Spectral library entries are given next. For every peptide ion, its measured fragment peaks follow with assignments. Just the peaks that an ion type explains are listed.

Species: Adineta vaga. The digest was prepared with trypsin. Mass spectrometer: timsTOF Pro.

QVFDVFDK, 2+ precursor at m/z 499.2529
200.14, 33 = a2;
228.13, 42 = b2;
245.12, 54 = y2-17;
262.14, 164 = y2;
263.10, 130 = FD internal;
357.20, 34 = b3-18;
358.18, 73 = b3-17;
362.17, 261 = VFD internal;
375.21, 38 = b3;
409.21, 530 = y3;
472.22, 382 = b4-18;
473.21, 212 = b4-17;
477.20, 69 = DVFD internal;
490.25, 457 = precursor-18(2+);
508.28, 480 = y4;
571.29, 196 = b5-18;
572.27, 41 = b5-17;
605.29, 47 = y5-18;
606.29, 56 = y5-17;
623.31, 816 = y5;
718.36, 141 = b6-18;
770.37, 1000 = y6;
833.38, 70 = b7-18;
851.39, 49 = b7;
869.43, 74 = y7
Reliability: 0.99

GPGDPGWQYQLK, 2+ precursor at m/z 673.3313
260.20, 33 = y2;
327.13, 591 = b4;
341.16, 48 = PGW internal;
372.17, 44 = GWQ internal;
388.26, 107 = y3;
469.22, 163 = PGWQ internal;
481.20, 74 = b6;
510.27, 480 = y8(2+);
551.32, 307 = y4;
567.78, 103 = y9(2+);
632.28, 117 = PGWQY internal;
644.82, 149 = y11(2+);
662.35, 70 = y5-17;
664.82, 80 = precursor-17(2+);
667.28, 108 = b7;
679.37, 218 = y5;
760.34, 113 = PGWQYQ internal;
767.35, 34 = a8;
795.34, 111 = b8;
865.46, 58 = y6;
922.48, 129 = y7;
941.39, 43 = b9-17;
958.41, 46 = b9;
1002.51, 40 = y8-17;
1019.53, 1000 = y8;
1134.56, 33 = y9;
1191.58, 178 = y10
Reliability: 0.99

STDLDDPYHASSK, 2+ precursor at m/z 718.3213
286.10, 182 = b3-18;
304.11, 175 = b3;
344.15, 43 = DLD internal;
389.20, 124 = a4;
392.21, 174 = y4;
395.20, 46 = y7(2+);
417.20, 49 = b4;
445.20, 43 = TDLD internal;
459.17, 88 = DLDD internal;
514.21, 52 = b5-18;
529.27, 271 = y5;
556.25, 68 = PYHAS internal;
566.76, 115 = y10(2+);
624.28, 282 = y11(2+);
629.24, 108 = b6-18;
647.25, 202 = b6;
665.80, 69 = y12-18(2+);
674.80, 90 = y12(2+);
675.31, 123 = y6-17;
692.33, 90 = y6;
709.32, 138 = precursor-18(2+);
709.82, 209 = precursor-18(2+) isotope;
789.39, 1000 = y7;
886.41, 79 = y8-18;
889.34, 43 = b8-18;
904.41, 345 = y8;
907.37, 41 = b8;
1019.44, 467 = y9;
1044.43, 83 = b9;
1132.52, 72 = y10;
1247.55, 156 = y11;
1248.55, 236 = y11 isotope
Reliability: 0.99

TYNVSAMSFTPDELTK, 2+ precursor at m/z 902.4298
237.12, 77 = a2;
265.12, 219 = b2;
278.11, 109 = YN internal;
361.25, 121 = y3;
379.16, 985 = b3;
450.24, 468 = a4;
478.23, 575 = b4;
490.29, 78 = y4;
547.25, 99 = b5-18;
565.26, 340 = b5;
618.29, 500 = b6-18;
636.30, 410 = b6;
702.37, 1000 = y6;
739.34, 105 = a7;
749.33, 151 = b7-18;
750.32, 218 = b7-17;
767.34, 432 = b7;
770.37, 158 = y14(2+);
803.41, 826 = y7;
836.36, 80 = b8-18;
854.37, 144 = b8;
893.42, 125 = precursor-18(2+);
893.91, 256 = precursor-17(2+);
950.49, 486 = y8;
983.43, 101 = b9-18;
1037.52, 981 = y9;
1085.47, 85 = b10-17;
1102.49, 151 = b10;
1168.55, 498 = y10;
1239.59, 326 = y11;
1326.62, 681 = y12;
1539.73, 101 = y14
Reliability: 0.99

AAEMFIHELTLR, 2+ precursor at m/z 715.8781
514.80, 184 = y8(2+);
631.38, 360 = y5;
644.83, 184 = y10(2+);
680.36, 286 = y11(2+);
768.44, 886 = y6;
881.52, 1000 = y7;
1028.58, 583 = y8;
1159.63, 353 = y9;
1288.67, 162 = y10
Reliability: 0.99